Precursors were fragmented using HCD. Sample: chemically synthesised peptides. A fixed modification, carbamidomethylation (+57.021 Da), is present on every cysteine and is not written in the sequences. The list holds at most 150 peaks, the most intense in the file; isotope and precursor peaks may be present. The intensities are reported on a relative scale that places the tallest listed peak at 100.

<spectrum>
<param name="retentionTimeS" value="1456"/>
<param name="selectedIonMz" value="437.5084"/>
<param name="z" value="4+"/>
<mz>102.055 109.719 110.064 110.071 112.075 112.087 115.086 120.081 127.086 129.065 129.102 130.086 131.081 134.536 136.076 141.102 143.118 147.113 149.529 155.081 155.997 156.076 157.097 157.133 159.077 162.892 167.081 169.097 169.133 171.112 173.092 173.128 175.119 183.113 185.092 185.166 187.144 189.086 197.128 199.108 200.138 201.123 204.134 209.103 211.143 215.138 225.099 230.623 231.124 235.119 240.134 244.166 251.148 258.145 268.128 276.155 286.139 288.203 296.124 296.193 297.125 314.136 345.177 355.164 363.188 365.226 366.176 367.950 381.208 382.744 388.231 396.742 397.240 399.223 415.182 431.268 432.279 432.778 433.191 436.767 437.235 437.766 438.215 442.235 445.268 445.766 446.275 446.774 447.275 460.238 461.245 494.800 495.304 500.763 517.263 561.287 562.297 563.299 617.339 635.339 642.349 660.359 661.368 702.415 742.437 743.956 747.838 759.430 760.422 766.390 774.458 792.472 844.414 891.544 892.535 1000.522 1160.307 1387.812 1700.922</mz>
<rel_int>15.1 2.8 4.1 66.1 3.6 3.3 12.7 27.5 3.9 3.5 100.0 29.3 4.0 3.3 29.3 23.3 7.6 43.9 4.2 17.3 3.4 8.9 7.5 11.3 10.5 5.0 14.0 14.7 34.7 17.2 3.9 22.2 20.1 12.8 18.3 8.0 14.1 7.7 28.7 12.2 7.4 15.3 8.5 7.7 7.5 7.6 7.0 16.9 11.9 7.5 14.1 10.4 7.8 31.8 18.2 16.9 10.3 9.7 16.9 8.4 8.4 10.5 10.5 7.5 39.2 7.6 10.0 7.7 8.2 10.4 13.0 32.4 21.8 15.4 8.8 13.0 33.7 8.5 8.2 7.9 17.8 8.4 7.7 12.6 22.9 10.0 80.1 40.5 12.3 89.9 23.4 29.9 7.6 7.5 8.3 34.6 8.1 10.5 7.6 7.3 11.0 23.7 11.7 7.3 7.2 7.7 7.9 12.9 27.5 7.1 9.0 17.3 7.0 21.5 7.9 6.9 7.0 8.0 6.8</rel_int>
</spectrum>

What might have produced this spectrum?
{"KKHPSTLVPVVTPSEK": 0.99}

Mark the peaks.
147.11 = y(1) | 276.16 = y(2) | 363.19 = y(3) | 460.24 = y(4) | 230.62 = y(4)++ | 561.29 = y(5) | 660.36 = y(6) | 759.43 = y(7) | 129.10 = b(2)++ | 792.47 = b(7) | 396.74 = b(7)++ | 891.54 = b(8) | 446.28 = b(8)++ | 494.80 = b(9)++ | 130.09 = y(1)-NH3 | 258.15 = y(2)-H2O | 345.18 = y(3)-H2O | 173.09 = y(3)-H2O++ | 642.35 = y(6)-H2O | 774.46 = b(7)-H2O | 388.23 = b(7)-NH3++ | 157.10 = int PS-CO | 167.08 = int PS-H2O | 169.13 = int VP-CO | 171.11 = int TP-CO | 173.13 = int VT-CO | 183.11 = int VT-H2O | 185.09 = int PS | 187.14 = int TL-CO | 189.09 = int ST | 197.13 = int VP | 199.11 = int TP | 201.12 = int VT | 215.14 = int TL | 235.12 = int HP | 268.13 = int PST-H2O | 286.14 = int PST | 296.12 = int PSE-H2O | 314.14 = int PSE | 399.22 = int PSTL | 415.18 = int TPSE | 102.06 = imm(E) | 110.07 = imm(H) | 397.24 = b(7)++ M+1 | 446.77 = b(8)++ M+1 | 447.28 = b(8)++ M+2 | 461.25 = y(4) M+1 | 495.30 = b(9)++ M+1 | 661.37 = y(6) M+1